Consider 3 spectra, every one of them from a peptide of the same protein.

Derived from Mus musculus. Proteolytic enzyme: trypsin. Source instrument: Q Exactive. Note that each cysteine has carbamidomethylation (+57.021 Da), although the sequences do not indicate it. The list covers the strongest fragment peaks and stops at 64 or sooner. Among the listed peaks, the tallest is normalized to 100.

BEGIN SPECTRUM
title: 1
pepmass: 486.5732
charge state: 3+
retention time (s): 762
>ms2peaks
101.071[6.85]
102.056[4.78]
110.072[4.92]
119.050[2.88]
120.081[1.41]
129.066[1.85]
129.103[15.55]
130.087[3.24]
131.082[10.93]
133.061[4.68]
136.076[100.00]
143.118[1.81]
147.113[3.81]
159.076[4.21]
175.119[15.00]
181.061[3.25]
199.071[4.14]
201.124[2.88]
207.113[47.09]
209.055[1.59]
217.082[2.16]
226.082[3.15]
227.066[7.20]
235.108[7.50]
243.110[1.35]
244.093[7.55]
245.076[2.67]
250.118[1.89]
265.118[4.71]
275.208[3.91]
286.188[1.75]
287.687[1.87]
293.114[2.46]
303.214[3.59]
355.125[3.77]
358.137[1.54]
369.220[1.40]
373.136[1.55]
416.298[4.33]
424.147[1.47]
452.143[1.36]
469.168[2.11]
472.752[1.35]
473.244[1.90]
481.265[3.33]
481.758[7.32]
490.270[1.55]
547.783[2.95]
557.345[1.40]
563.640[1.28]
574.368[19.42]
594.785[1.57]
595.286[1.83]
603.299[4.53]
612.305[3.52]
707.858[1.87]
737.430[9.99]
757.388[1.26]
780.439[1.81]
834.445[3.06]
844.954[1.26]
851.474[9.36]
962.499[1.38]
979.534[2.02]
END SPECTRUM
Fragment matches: 101.071 immonium Q, 102.056 immonium E, 131.082 int(SA-CO), 136.076 immonium Y, 159.076 int(SA), 175.119 y1+, 207.113 a2+, 217.082 int(ED-CO), 227.066 int(ED-H2O), 235.108 b2+, 243.110 int(QN), 244.093 int(DQ), 245.076 int(ED), 265.118 int(YE-CO), 286.188 y2-NH3+, 287.687 y5++, 293.114 int(YE), 303.214 y2+, 355.125 int(EDQ-H2O), 358.137 int(DQN), 369.220 y6++, 373.136 int(EDQ), 416.298 y3+, 481.265 y8-H2O++, 481.758 y8-NH3++, 490.270 y8++, 547.783 y9++, 557.345 y5-NH3+, 574.368 y5+, 603.299 y10-H2O++, 612.305 y10++, 737.430 y6+, 834.445 y7-NH3+, 851.474 y7+, 962.499 y8-NH3+, 979.534 y8+
Best match: AYEDQNYSALKR
How sure: firm
Runners-up: none

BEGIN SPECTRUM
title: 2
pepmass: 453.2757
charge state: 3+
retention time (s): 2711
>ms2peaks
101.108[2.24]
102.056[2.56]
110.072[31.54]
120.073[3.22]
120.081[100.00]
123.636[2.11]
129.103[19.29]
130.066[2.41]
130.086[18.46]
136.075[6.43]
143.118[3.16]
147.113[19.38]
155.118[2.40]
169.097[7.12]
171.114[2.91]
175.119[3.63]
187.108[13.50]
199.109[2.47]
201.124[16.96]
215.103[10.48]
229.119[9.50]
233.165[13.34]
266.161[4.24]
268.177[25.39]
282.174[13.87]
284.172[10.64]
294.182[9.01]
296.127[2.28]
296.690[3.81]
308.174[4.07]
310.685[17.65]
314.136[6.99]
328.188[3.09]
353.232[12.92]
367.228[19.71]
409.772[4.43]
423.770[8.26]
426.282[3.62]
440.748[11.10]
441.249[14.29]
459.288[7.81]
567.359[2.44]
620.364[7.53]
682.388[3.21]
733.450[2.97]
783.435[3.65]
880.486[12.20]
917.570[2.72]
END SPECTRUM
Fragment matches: 101.108 immonium K, 110.072 immonium H, 120.081 immonium F, 129.103 y1-H2O+, 130.086 y1-NH3+, 143.118 int(LG-CO), 147.113 y1+, 171.114 int(LG), 282.174 b5++, 294.182 y2+, 308.174 int(LGH), 310.685 b6++, 367.228 b7++, 423.770 b8++, 426.282 b4+, 441.249 y3+, 459.288 b9++, 620.364 b6+, 733.450 b7+, 917.570 b9+
Best match: VRLGHGLLAFFK
How sure: firm
Runners-up: none

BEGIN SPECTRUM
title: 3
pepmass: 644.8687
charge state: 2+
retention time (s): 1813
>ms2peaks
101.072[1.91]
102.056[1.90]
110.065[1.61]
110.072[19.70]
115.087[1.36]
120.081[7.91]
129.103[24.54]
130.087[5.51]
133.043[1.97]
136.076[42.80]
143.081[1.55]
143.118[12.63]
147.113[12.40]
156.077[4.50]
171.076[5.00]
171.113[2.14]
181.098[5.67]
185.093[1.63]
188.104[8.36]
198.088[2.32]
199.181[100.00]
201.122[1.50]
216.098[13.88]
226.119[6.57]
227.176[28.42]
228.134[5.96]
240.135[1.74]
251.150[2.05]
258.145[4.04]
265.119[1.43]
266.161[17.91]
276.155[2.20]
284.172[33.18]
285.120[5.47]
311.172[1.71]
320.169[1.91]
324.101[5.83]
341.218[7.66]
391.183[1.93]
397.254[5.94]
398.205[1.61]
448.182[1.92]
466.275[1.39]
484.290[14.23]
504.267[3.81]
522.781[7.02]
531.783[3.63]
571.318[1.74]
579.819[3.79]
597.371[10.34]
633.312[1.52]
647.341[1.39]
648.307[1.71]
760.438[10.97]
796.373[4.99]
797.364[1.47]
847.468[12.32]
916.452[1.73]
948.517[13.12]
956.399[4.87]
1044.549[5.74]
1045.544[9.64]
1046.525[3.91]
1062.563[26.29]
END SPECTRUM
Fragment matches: 110.072 immonium H, 129.103 y1-H2O+, 130.087 y1-NH3+, 136.076 immonium Y, 147.113 y1+, 188.104 int(NT-CO), 198.088 int(NT-H2O), 199.181 a2+, 201.122 int(LS), 216.098 int(NT), 227.176 b2+, 228.134 int(IN), 251.150 int(IH), 266.161 y2-H2O+, 284.172 y2+, 341.218 b3+, 397.254 y3+, 466.275 y4-H2O+, 484.290 y4+, 522.781 y9-H2O++, 531.783 y9++, 579.819 y10-NH3++, 597.371 y5+, 760.438 y6+, 847.468 y7+, 948.517 y8+, 1044.549 y9-H2O+, 1045.544 y9-NH3+, 1062.563 y9+
Best match: LINTSYLSIHK
How sure: firm
Runners-up: none

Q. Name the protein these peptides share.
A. Calpain-5 (Capn5, O08688).

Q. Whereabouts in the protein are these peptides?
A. AYEDQNYSALKR (7-18), VRLGHGLLAFFK (262-273), LINTSYLSIHK (342-352).

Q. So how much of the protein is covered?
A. covered=35; length=640 residues; coverage=5%